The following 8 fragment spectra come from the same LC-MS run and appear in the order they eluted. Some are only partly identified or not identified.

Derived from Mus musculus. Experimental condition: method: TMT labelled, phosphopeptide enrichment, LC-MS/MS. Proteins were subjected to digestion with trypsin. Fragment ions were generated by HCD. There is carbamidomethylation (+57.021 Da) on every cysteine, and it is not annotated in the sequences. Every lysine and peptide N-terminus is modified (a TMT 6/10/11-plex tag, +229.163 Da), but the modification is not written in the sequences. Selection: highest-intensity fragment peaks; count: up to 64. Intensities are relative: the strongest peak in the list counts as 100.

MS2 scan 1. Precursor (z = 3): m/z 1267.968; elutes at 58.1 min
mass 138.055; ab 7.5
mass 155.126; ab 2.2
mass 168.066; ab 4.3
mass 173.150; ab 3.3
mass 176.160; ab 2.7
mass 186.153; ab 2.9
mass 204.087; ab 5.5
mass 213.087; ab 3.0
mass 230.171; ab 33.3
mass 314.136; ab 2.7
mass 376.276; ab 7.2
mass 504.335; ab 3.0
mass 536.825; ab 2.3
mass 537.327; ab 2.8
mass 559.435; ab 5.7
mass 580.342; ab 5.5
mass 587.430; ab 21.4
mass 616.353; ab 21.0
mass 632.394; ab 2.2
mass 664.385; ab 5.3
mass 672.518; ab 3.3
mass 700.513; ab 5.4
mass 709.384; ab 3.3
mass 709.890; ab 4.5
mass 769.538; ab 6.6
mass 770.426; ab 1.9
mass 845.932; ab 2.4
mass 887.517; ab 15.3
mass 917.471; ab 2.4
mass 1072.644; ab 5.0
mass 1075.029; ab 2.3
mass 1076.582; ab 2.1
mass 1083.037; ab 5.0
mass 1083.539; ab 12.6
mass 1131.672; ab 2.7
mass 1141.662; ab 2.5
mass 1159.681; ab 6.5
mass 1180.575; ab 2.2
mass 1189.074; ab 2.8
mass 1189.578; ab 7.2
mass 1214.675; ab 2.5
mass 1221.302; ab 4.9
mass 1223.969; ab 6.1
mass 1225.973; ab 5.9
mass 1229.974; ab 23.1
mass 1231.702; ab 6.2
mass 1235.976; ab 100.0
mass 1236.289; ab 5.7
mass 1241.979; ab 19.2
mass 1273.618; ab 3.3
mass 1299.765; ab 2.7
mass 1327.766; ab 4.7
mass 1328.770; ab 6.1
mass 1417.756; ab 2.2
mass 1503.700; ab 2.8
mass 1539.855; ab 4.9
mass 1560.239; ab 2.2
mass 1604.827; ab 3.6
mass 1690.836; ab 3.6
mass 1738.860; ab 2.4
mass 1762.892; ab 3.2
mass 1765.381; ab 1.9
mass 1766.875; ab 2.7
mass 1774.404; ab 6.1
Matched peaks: [(376.276, "y1"), (504.335, "y2"), (632.394, "y3"), (887.517, "y6"), (1231.702, "y9"), (616.353, "y9²⁺"), (1417.756, "y11"), (709.384, "y11²⁺"), (845.932, "y14²⁺"), (1083.037, "y20²⁺"), (1189.074, "y22²⁺"), (587.430, "b1"), (700.513, "b2"), (1738.860, "b12"), (1214.675, "y9-NH3"), (769.538, "b3-H3PO4"), (1072.644, "b6-H3PO4"), (536.825, "b6-H3PO4²⁺"), (1159.681, "b7-H3PO4"), (580.342, "b7-H3PO4²⁺"), (1327.766, "b9-H3PO4"), (664.385, "b9-H3PO4²⁺"), (1539.855, "b11-H3PO4"), (770.426, "b11-H3PO4²⁺"), (559.435, "a1"), (672.518, "a2"), (314.136, "int(ESP)"), (230.171, "whole tag"), (537.327, "b6-H3PO4²⁺+i"), (709.890, "y11²⁺+i"), (1083.539, "y20²⁺+i"), (1189.578, "y22²⁺+i"), (1328.770, "b9-H3PO4+i")]
Best candidate: KLS[Phospho]SSESPAPDTGSSAASGEADTSRPGTQQK
Certainty: 0.50
Could also be: KLSS[Phospho]SESPAPDTGSSAASGEADTSRPGTQQK (prob. 0.15); KLSSS[Phospho]ESPAPDTGSSAASGEADTSRPGTQQK (prob. 0.15); KLSSSES[Phospho]PAPDTGSSAASGEADTSRPGTQQK (prob. 0.10)
Precursor neutral mass: 3800.882 Da

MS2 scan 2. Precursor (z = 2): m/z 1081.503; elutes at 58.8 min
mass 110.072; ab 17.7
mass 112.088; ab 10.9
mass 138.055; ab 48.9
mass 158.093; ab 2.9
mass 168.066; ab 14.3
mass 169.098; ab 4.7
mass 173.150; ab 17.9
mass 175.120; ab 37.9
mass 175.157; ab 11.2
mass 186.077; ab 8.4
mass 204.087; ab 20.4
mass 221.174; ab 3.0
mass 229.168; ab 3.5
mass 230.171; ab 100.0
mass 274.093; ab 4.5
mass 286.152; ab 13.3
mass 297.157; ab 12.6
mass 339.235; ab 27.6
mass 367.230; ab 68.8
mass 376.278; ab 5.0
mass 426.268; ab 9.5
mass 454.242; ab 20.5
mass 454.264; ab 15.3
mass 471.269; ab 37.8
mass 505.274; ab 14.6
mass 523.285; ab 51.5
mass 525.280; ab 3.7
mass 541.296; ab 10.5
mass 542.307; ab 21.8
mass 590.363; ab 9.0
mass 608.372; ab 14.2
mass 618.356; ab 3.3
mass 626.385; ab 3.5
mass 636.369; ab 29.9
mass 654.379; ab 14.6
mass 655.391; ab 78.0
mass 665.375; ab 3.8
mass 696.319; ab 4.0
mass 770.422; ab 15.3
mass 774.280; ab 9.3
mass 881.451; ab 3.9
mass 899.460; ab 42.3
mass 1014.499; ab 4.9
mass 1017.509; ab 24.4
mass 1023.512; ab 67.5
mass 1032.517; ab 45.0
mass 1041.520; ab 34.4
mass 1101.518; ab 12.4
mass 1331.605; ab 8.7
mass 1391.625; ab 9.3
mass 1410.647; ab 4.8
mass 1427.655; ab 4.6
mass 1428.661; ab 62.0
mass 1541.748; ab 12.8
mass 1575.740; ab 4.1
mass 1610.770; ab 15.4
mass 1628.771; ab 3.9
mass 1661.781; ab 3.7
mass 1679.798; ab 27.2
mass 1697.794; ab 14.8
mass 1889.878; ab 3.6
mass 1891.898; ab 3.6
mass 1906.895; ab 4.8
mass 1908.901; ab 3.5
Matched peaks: [(175.120, "y1"), (471.269, "y4"), (542.307, "y5"), (655.391, "y6"), (770.422, "y7"), (899.460, "y8"), (1101.518, "y10"), (1331.605, "y12"), (1428.661, "y13"), (1541.748, "y14"), (367.230, "b1"), (454.264, "b2"), (158.093, "y1-NH3"), (286.152, "y2-NH3"), (454.242, "y4-NH3"), (525.280, "y5-NH3"), (881.451, "y8-H2O"), (1410.647, "y13-H2O"), (1610.770, "y15-H3PO4"), (1697.794, "y16-H3PO4"), (523.285, "b3-H3PO4"), (636.369, "b4-H3PO4"), (339.235, "a1"), (426.268, "a2"), (1032.517, "precursor-H3PO4²⁺"), (169.098, "int(AP)"), (297.157, "int(PAQ)"), (110.072, "immonium H"), (112.088, "immonium R-NH3"), (230.171, "whole tag")]
Best candidate: HSS[Phospho]LPTESDEDIAPAQR
Certainty: 0.95
PTMs: phosphorylation on S3
Precursor neutral mass: 2160.991 Da

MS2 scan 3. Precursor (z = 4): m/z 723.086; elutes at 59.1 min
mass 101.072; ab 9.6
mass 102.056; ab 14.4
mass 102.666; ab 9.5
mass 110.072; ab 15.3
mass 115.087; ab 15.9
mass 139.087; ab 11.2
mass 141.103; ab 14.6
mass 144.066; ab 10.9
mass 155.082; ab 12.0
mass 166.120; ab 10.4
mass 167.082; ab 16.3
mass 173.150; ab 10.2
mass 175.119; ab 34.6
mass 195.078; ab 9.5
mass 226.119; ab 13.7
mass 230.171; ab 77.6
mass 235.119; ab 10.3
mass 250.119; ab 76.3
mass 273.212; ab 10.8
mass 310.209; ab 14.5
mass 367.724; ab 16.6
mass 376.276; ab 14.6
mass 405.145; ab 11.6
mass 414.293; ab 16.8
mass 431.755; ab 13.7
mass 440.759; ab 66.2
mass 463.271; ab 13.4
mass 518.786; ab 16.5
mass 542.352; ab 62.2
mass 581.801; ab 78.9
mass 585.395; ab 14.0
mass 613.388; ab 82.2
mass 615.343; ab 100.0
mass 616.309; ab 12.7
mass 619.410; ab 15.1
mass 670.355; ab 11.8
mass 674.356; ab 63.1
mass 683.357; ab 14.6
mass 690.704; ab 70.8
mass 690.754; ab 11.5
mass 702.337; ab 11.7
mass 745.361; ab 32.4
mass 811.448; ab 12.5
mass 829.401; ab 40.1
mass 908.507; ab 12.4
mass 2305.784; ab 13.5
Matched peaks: [(376.276, "y1"), (619.410, "y3"), (310.209, "y3²⁺"), (367.724, "y4²⁺"), (581.801, "y8²⁺"), (414.293, "b2"), (542.352, "b4"), (613.388, "b5"), (616.309, "y9-H3PO4²⁺"), (745.361, "y12-H3PO4²⁺"), (829.401, "y14-H3PO4²⁺"), (811.448, "b7-H3PO4"), (908.507, "b8-H3PO4"), (585.395, "a5"), (101.072, "immonium Q"), (102.056, "immonium E"), (230.171, "whole tag")]
Best candidate: LAAGAES[Phospho]PQPASGNS[Phospho]PSEDDRSK
Certainty: 0.75
Could also be: LAAGAES[Phospho]PQPAS[Phospho]GNSPSEDDRSK (prob. 0.20)
Precursor neutral mass: 2888.315 Da

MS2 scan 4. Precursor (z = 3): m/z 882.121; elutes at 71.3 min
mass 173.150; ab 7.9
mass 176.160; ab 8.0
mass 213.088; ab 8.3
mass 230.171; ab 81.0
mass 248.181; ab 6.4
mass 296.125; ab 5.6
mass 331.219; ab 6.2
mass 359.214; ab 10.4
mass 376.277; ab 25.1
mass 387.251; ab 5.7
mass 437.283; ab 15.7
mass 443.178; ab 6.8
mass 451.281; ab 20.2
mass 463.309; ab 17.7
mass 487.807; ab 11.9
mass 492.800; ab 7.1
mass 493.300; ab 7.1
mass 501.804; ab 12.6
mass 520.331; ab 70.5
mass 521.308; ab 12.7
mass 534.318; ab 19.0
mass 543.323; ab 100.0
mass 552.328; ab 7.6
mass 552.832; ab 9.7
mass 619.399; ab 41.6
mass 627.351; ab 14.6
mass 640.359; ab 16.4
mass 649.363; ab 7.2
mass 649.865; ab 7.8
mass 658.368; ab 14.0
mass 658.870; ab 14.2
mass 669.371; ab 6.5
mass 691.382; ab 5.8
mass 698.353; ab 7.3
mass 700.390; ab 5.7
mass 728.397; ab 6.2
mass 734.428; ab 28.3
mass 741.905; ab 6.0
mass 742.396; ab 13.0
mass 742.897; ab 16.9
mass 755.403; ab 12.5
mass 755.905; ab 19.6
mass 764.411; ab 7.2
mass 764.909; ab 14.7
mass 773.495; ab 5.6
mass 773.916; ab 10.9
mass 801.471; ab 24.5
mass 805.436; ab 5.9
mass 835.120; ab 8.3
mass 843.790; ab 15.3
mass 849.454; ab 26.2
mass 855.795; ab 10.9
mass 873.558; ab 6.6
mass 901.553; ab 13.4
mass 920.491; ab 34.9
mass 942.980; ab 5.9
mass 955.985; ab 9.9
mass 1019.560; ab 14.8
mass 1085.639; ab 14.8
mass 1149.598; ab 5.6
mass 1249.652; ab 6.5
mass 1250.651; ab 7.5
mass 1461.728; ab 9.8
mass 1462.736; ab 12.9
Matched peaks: [(376.277, "y1"), (463.309, "y2"), (520.331, "y3"), (619.399, "y4"), (734.428, "y5"), (849.454, "y6"), (920.491, "y7"), (1019.560, "y8"), (1249.652, "y10"), (1461.728, "y12"), (359.214, "b1"), (773.495, "b3"), (387.251, "b3²⁺"), (901.553, "b4"), (451.281, "b4²⁺"), (501.804, "b5²⁺"), (698.353, "b8²⁺"), (492.800, "b5-H2O²⁺"), (1085.639, "b6-H3PO4"), (543.323, "b6-H3PO4²⁺"), (649.363, "b8-H3PO4²⁺"), (764.411, "b10-H3PO4²⁺"), (331.219, "a1"), (873.558, "a4"), (213.088, "int(PD)"), (443.178, "int(PDTE)"), (230.171, "whole tag"), (493.300, "b5-H2O²⁺+i"), (649.865, "b8-H3PO4²⁺+i"), (1250.651, "y10+i"), (1462.736, "y12+i")]
Best candidate: EKGQTT[Phospho]PDTEVADDVGSK
Certainty: 0.80
Could also be: EKGQT[Phospho]TPDTEVADDVGSK (prob. 0.20)
Precursor neutral mass: 2643.341 Da

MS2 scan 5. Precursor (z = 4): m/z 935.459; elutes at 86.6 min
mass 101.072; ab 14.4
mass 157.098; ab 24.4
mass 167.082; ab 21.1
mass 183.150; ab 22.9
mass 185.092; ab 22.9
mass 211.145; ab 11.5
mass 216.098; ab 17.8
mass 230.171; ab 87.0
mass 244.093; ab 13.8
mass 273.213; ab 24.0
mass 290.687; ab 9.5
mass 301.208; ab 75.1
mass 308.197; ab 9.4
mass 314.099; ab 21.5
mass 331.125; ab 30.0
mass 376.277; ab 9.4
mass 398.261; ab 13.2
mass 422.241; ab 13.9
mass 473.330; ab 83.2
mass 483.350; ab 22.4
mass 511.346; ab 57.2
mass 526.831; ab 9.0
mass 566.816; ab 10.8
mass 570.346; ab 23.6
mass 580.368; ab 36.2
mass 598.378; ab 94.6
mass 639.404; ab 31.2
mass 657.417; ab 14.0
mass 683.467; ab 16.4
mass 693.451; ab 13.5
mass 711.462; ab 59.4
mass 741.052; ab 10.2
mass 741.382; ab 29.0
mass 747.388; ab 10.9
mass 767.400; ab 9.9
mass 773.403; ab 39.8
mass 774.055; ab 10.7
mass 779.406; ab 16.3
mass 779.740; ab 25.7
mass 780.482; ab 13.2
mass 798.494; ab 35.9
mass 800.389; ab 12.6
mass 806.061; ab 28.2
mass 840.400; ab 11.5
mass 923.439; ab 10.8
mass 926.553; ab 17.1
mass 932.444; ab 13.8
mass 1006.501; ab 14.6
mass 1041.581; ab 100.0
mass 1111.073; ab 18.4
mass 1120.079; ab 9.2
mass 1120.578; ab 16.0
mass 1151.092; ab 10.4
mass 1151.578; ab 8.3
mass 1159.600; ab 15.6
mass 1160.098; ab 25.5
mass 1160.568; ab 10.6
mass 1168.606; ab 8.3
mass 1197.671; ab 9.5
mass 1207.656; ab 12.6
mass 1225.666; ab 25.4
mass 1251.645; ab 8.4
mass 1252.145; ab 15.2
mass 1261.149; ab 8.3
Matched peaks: [(376.277, "y1"), (473.330, "y2"), (657.417, "y4"), (301.208, "b1"), (398.261, "b2"), (511.346, "b3"), (598.378, "b4"), (711.462, "b5"), (798.494, "b6"), (926.553, "b7"), (1041.581, "b8"), (639.404, "y4-H2O"), (526.831, "y7-H3PO4²⁺"), (566.816, "y7-H2O²⁺"), (1120.079, "y19-H3PO4²⁺"), (1168.606, "y20-H3PO4²⁺"), (580.368, "b4-H2O"), (693.451, "b5-H2O"), (780.482, "b6-H2O"), (1207.656, "b10-H3PO4"), (273.213, "a1"), (483.350, "a3"), (683.467, "a5"), (157.098, "int(PS-CO)"), (167.082, "int(PS-H2O)"), (183.150, "int(PI-CO)"), (185.092, "int(PS)"), (211.145, "int(PI)"), (216.098, "int(SQ)"), (244.093, "int(QD)"), (308.197, "int(PPL)"), (331.125, "int(SQD)"), (422.241, "int(PPLN)"), (101.072, "immonium Q"), (230.171, "whole tag"), (1120.578, "y19-H3PO4²⁺+i")]
Best candidate: APISLSQDPS[Phospho]PPLNGSTTSCGPDRRT[Phospho]PSPK
Certainty: 0.50
Could also be: APISLSQDPS[Phospho]PPLNGSTTSCGPDRRTPS[Phospho]PK (prob. 0.25)
Precursor neutral mass: 3737.807 Da

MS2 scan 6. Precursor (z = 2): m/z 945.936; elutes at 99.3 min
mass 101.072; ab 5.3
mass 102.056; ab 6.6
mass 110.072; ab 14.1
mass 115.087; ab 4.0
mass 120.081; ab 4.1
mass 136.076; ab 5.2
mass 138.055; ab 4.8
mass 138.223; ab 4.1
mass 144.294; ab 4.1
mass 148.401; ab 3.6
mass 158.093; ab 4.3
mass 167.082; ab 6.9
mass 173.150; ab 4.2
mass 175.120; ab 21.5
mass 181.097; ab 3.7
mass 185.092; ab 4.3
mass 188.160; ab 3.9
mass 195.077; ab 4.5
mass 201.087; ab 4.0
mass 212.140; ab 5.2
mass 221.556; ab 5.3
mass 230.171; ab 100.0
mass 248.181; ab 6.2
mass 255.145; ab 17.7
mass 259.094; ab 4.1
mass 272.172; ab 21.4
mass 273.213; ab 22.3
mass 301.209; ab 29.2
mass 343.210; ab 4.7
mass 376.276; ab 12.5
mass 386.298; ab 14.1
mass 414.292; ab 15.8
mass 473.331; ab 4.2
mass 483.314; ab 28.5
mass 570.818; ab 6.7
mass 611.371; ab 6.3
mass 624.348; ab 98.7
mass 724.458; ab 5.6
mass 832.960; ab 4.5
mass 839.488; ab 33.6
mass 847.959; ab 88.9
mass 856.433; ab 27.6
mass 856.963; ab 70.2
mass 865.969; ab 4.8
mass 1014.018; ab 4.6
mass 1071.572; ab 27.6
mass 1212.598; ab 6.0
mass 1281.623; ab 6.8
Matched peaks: [(175.120, "y1"), (272.172, "y2"), (343.210, "y3"), (624.348, "y6"), (301.209, "b1"), (414.292, "b2"), (158.093, "y1-NH3"), (255.145, "y2-NH3"), (856.433, "y8-H3PO4"), (1212.598, "y12-H3PO4"), (483.314, "b3-H3PO4"), (611.371, "b5-H3PO4"), (724.458, "b6-H3PO4"), (839.488, "b7-H3PO4"), (273.213, "a1"), (386.298, "a2"), (167.082, "int(PS-H2O)"), (185.092, "int(PS)"), (136.076, "immonium Y"), (230.171, "whole tag")]
Best candidate: ALS[Phospho]AGLDYS[Phospho]PPSAPR
Certainty: 0.99
PTMs: phosphorylation on S3 and phosphorylation on S9
Precursor neutral mass: 1889.857 Da

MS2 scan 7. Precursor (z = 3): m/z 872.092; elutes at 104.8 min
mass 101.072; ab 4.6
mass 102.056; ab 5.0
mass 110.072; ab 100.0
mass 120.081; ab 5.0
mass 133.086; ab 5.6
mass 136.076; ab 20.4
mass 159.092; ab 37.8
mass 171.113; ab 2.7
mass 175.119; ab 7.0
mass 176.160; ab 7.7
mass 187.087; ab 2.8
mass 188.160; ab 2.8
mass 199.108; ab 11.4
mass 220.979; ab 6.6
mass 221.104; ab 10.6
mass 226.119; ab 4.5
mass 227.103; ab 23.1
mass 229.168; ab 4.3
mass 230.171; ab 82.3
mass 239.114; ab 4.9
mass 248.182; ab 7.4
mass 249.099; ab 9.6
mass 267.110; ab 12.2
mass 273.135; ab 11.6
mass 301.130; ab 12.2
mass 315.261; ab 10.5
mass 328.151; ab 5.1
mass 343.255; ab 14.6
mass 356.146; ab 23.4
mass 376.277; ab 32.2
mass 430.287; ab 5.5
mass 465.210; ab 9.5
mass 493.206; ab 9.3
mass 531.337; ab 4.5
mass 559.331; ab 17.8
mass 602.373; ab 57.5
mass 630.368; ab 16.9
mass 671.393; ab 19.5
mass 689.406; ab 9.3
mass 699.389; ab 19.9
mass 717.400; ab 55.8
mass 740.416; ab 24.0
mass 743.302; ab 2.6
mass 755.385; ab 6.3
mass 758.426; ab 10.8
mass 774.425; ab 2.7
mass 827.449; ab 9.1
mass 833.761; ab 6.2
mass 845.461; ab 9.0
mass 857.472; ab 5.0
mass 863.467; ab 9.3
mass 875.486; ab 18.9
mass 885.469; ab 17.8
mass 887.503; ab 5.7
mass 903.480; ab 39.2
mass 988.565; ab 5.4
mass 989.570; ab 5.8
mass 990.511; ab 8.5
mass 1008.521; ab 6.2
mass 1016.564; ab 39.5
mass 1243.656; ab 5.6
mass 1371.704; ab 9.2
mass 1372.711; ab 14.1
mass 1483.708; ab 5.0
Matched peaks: [(376.277, "y1"), (602.373, "y3"), (689.406, "y4"), (343.255, "b1"), (430.287, "b2"), (559.331, "b3"), (630.368, "b4"), (717.400, "b5"), (903.480, "b6"), (1016.564, "b7"), (1371.704, "b10"), (671.393, "y4-H2O"), (758.426, "y5-H3PO4"), (845.461, "y6-H3PO4"), (1008.521, "y7-H3PO4"), (699.389, "b5-H2O"), (885.469, "b6-H2O"), (315.261, "a1"), (531.337, "a3"), (875.486, "a6"), (988.565, "a7"), (199.108, "int(PE-CO)"), (227.103, "int(PE)"), (239.114, "int(EH-CO)"), (249.099, "int(EH-H2O)"), (267.110, "int(EH)"), (273.135, "int(HY-CO)"), (301.130, "int(HY)"), (356.146, "int(PEE)"), (493.206, "int(PEEH)"), (743.302, "int(PEEHYS)"), (102.056, "immonium E"), (110.072, "immonium H"), (136.076, "immonium Y"), (159.092, "immonium W"), (230.171, "whole tag"), (989.570, "a7+i"), (1372.711, "b10+i")]
Best candidate: ISEASWLPEEHYSS[Phospho]SPEK
Certainty: 0.50
Could also be: ISEASWLPEEHYSSS[Phospho]PEK (prob. 0.30); ISEASWLPEEHYS[Phospho]SSPEK (prob. 0.15)
Precursor neutral mass: 2613.254 Da

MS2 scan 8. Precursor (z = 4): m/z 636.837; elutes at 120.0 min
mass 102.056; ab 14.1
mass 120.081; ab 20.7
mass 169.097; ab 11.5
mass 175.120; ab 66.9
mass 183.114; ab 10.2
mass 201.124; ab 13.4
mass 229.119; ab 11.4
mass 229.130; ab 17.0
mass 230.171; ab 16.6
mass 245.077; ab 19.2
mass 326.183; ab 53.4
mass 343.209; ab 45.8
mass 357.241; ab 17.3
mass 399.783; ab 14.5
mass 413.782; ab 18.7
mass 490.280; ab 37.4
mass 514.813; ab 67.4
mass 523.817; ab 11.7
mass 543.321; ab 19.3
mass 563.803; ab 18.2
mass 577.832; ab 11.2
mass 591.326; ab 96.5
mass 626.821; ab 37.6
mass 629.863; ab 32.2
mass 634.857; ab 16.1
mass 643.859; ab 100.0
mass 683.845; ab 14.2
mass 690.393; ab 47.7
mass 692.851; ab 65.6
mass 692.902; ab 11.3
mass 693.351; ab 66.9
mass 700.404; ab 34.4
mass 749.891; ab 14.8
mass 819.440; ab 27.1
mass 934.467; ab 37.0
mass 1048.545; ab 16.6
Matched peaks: [(175.120, "y1"), (343.209, "y3"), (490.280, "y4"), (591.326, "y5"), (690.393, "y6"), (819.440, "y7"), (934.467, "y8"), (563.803, "b6²⁺"), (692.851, "b9²⁺"), (229.130, "y2-NH3"), (326.183, "y3-NH3"), (357.241, "b3-H3PO4²⁺"), (413.782, "b4-H3PO4²⁺"), (514.813, "b6-H3PO4²⁺"), (543.321, "b7-H3PO4²⁺"), (626.821, "b8-H2O²⁺"), (643.859, "b9-H3PO4²⁺"), (683.845, "b9-H2O²⁺"), (700.404, "b10-H3PO4²⁺"), (169.097, "int(PA)"), (183.114, "int(IS-H2O)"), (201.124, "int(IS)"), (229.119, "int(LD)"), (245.077, "int(DE)"), (102.056, "immonium E"), (120.081, "immonium F"), (230.171, "whole tag"), (693.351, "b9²⁺+i")]
Best candidate: KGS[Phospho]ISDGSNILDEVTFPAR
Certainty: 0.98
PTMs: phosphorylation on S3
Precursor neutral mass: 2543.319 Da